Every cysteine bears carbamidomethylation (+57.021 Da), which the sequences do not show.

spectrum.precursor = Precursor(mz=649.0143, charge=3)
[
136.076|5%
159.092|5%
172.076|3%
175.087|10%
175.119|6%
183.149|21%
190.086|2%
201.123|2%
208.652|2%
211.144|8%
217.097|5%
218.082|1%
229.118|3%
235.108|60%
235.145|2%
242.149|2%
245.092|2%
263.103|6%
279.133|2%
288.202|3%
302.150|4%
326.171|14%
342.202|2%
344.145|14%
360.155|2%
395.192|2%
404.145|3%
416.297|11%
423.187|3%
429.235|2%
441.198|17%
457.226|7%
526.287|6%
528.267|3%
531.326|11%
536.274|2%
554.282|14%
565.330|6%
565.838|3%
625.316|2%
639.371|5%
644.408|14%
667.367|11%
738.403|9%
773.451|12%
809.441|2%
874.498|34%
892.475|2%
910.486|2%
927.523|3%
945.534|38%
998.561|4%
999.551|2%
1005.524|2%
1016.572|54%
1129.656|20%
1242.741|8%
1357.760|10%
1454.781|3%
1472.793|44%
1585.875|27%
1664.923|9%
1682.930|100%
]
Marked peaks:
y1 175.119
y2 288.202
y3 416.297
y3²⁺ 208.652
y4 531.326
y5 644.408
y6 773.451
y7 874.498
y8 945.534
y9 1016.572
y10 1129.656
y10²⁺ 565.330
y11 1242.741
y12 1357.760
y13 1472.793
y14 1585.875
y15 1682.930
b2 263.103
b3 360.155
y7-NH3²⁺ 429.235
y8-H2O 927.523
y9-H2O 998.561
y9-NH3 999.551
y13-H2O 1454.781
y15-H2O 1664.923
b2-H2O 245.092
a2 235.108
int(PL-CO) 183.149
int(LD-CO) 201.123
int(PL) 211.144
int(LD) 229.118
int(PLD) 326.171
int(DLL) 342.202
int(LDD) 344.145
int(PLDD) 441.198
int(LDDL) 457.226
int(PLDDL) 554.282
int(PLDDLL) 667.367
Top candidate: DFPLDDLLAATELDKIR - 0.99
Modified residues: none; Chemical formula: C87H141N21O29; Calculated mass: 1944.0204 Da; Mass error: +0.3 ppm; Intensity explained: 88%; Cleavages seen: 15 of 16; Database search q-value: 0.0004; Residues whose order the peaks leave open: D1-F2

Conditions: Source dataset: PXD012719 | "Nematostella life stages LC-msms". The sample was obtained from Nematostella vectensis. The study compares proteomes, especially toxin abundances, across life stages of the sea anemone Nematostella vectensis. Unfertilized eggs (4 replicates) were re-run separately from other stages to avoid carry-over of abundant adult toxins, and one adult female sample was re-run for comparability with the earlier dataset. Protein digestion was performed with trypsin. Instrument: Q Exactive. Multiply charged fragments may be listed at their singly charged m/z, since the data were charge-deconvoluted.